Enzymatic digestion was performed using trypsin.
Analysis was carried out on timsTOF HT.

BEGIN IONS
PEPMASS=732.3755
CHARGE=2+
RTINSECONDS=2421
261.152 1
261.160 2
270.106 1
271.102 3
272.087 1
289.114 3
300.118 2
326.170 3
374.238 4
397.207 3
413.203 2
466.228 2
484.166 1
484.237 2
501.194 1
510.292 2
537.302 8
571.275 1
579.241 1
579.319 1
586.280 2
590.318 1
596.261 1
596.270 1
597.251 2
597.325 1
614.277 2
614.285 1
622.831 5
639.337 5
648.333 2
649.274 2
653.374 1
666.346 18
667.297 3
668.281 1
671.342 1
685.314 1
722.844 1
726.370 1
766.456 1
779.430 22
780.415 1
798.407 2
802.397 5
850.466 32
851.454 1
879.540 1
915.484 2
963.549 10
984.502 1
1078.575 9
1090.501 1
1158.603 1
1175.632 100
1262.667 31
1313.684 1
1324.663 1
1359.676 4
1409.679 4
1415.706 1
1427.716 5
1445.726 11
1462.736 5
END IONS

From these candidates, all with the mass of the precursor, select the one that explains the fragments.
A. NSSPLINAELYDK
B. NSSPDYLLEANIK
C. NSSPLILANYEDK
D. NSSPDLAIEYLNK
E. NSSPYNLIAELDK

D, which is NSSPDLAIEYLNK. b and y ions matched to peaks: 5 for A, 8 for B, 5 for C, 15 for D and 4 for E.

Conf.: 99%
Peak annotations: 261.152: y2+; 271.102: b3-H2O+; 272.087: b3-NH3+; 289.114: b3+; 300.118: int SPD; 326.170: int PDL; 374.238: y3+; 397.207: int PDLA; 413.203: int SPDL; 484.166: b5-NH3+; 501.194: b5+; 510.292: int PDLAI; 537.302: y4+; 579.319: y10-H2O++; 586.280: a6+; 596.270: b6-H2O+; 597.251: b6-NH3+; 614.277: b6+; 622.831: y11-H2O++; 639.337: int PDLAIE; 648.333: y5-H2O+; 666.346: y5+; 667.297: b7-H2O+; 668.281: b7-NH3+; 685.314: b7+; 779.430: y6+; 850.466: y7+; 963.549: y8+; 1078.575: y9+; 1090.501: b10+; 1158.603: y10-NH3+; 1175.632: y10+; 1262.667: y11+